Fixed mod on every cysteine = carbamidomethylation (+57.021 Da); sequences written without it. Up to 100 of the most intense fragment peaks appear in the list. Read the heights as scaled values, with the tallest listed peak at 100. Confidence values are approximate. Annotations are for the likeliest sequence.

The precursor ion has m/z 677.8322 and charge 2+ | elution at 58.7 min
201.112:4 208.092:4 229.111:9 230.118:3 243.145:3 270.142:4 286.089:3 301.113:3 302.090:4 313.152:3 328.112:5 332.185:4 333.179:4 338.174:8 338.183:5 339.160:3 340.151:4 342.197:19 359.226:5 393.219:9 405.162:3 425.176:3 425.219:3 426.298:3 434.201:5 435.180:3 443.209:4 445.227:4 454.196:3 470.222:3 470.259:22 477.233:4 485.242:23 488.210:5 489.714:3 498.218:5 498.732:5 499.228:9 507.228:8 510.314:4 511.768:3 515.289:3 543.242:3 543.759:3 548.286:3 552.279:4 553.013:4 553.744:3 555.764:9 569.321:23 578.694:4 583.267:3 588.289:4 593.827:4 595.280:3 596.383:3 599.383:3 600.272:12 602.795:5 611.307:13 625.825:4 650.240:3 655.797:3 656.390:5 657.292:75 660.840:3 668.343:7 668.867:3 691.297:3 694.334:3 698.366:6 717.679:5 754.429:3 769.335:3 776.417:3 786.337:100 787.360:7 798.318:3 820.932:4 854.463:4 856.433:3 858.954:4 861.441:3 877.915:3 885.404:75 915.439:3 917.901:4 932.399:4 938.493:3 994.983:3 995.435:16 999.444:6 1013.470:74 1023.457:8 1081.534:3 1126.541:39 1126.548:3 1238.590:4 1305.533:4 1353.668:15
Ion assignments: y(2) (338.183), y(3) (485.242), y(4) (600.272), y(5) (657.292), y(6) (786.337), y(7) (885.404), y(7)++ (443.209), y(8) (1013.470), y(8)++ (507.228), y(9) (1126.548), b(3) (342.197), b(4) (470.259), b(5) (569.321), b(6) (698.366), y(7)-H2O++ (434.201), y(8)-H2O (995.435), y(8)-NH3++ (498.732), y(10)-H2O++ (611.307)
Putative peptide: DLIQVEGDFYR, 0.99
Modifications: none | Elemental formula: C61H91N15O20 | Precursor error: -4.9 ppm | Explained intensity: 57% | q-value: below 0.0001

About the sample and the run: Digestion: trypsin.